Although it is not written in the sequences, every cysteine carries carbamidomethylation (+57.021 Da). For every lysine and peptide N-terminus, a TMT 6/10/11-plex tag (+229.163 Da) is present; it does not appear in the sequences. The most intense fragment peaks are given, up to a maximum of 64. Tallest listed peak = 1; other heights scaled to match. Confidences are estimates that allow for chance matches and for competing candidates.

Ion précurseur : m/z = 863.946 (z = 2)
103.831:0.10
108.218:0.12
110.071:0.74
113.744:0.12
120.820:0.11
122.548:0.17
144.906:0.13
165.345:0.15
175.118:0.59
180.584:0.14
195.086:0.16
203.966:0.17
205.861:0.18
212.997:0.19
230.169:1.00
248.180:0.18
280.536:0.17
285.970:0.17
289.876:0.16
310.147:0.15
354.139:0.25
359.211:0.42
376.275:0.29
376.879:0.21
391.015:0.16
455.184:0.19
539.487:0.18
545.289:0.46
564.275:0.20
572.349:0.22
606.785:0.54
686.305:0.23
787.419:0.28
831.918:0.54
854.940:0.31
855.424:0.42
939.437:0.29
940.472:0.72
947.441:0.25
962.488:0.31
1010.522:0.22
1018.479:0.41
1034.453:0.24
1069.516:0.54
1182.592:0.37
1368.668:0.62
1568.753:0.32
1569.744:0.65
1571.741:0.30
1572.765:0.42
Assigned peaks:
Imm-H: 110.07
y1: 175.12
int. HG: 195.09
cleaved tag: 230.17
b1: 359.21
b2: 545.29
y6: 572.35
b8++: 606.79
b4: 787.42
precursor-H2O++: 854.94
precursor-NH3++: 855.42
y9: 940.47
b5: 947.44
b6: 1018.48
y10: 1069.52
y11: 1182.59
y12: 1368.67
Proposed peptide: EWIECAHGIGGIR - 0.99
PTMs: only the fixed ones; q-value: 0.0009; Source protein: NADH dehydrogenase [ubiquinone] iron-sulfur protein 5 (NDUFS5, A0ABI8AEE7); Position in protein: 111-123; Taxon: Felis catus; Observed mass: 1725.877 Da

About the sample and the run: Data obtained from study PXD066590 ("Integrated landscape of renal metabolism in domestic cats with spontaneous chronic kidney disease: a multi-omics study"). Biological source: Felis catus. Experimental condition: material: kidney cortex. Protease for the digest: trypsin. Instrument for these spectra: Orbitrap Fusion Lumos.